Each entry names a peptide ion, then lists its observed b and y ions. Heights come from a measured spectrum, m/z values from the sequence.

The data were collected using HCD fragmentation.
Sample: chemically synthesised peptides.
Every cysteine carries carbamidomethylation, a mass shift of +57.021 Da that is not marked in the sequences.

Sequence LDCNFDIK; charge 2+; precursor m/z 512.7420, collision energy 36
<peaks>
* 147.113 -> 0.665 y1
* 229.118 -> 0.403 b2
* 260.197 -> 1.000 y2
* 375.224 -> 0.380 y3
* 389.149 -> 0.094 b3
* 398.687 -> 0.019 y6^2+
* 503.192 -> 0.019 b4
* 522.292 -> 0.324 y4
* 636.335 -> 0.308 y5
* 650.260 -> 0.075 b5
* 765.287 -> 0.055 b6
* 796.366 -> 0.572 y6
* 911.393 -> 0.832 y7
</peaks>

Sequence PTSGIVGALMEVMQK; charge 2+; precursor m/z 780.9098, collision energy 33
<peaks>
* 147.113 -> 0.220 y1
* 199.108 -> 0.381 b2
* 275.171 -> 0.130 y2
* 286.140 -> 0.208 b3
* 343.161 -> 0.628 b4
* 406.212 -> 0.297 y3
* 456.245 -> 0.637 b5
* 505.280 -> 0.234 y4
* 555.314 -> 0.332 b6
* 634.323 -> 0.205 y5
* 683.372 -> 0.106 b8
* 765.363 -> 0.251 y6
* 796.456 -> 0.128 b9
* 878.447 -> 0.313 y7
* 949.485 -> 0.266 y8
* 1006.506 -> 0.957 y9
* 1105.574 -> 1.000 y10
* 1155.608 -> 0.104 b12
* 1275.680 -> 0.189 y12
* 1362.712 -> 0.436 y13
</peaks>

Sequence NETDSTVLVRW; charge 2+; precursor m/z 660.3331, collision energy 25
<peaks>
* 205.097 -> 0.091 y1
* 244.093 -> 1.000 b2
* 345.140 -> 0.198 b3
* 361.198 -> 0.619 y2
* 430.753 -> 0.003 y7^2+
* 460.167 -> 0.131 b4
* 460.267 -> 0.302 y3
* 488.267 -> 0.002 y8^2+
* 538.790 -> 0.025 y9^2+
* 547.199 -> 0.065 b5
* 558.288 -> 0.102 b10^2+
* 573.351 -> 0.585 y4
* 603.312 -> 0.018 y10^2+
* 648.247 -> 0.035 b6
* 672.419 -> 0.315 y5
* 747.316 -> 0.052 b7
* 773.467 -> 0.238 y6
* 860.499 -> 0.309 y7
* 959.468 -> 0.039 b9
* 975.526 -> 0.465 y8
* 1076.573 -> 0.965 y9
* 1115.569 -> 0.050 b10
* 1205.616 -> 0.013 y10
</peaks>

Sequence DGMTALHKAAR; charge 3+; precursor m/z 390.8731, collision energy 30
<peaks>
* 173.056 -> 0.113 b2
* 175.119 -> 0.154 y1
* 223.148 -> 0.040 y4^2+
* 246.156 -> 0.044 y2
* 291.677 -> 0.605 y5^2+
* 304.096 -> 0.017 b3
* 317.193 -> 0.289 y3
* 348.219 -> 0.311 y6^2+
* 383.738 -> 0.339 y7^2+
* 434.262 -> 1.000 y8^2+
* 445.288 -> 0.513 y4
* 499.782 -> 0.171 y9^2+
* 528.293 -> 0.094 y10^2+
* 582.347 -> 0.472 y5
* 695.431 -> 0.178 y6
* 766.468 -> 0.084 y7
* 867.516 -> 0.051 y8
</peaks>

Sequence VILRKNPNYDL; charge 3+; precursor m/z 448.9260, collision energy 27
<peaks>
* 132.102 -> 1.000 y1
* 213.160 -> 0.061 b2
* 247.129 -> 0.055 y2
* 468.293 -> 0.062 b8^2+
* 510.267 -> 0.014 y8^2+
* 549.825 -> 0.038 b9^2+
* 566.809 -> 0.159 y9^2+
* 607.338 -> 0.679 b10^2+
* 610.440 -> 0.014 b5
* 623.351 -> 0.126 y10^2+
* 724.483 -> 0.046 b6
</peaks>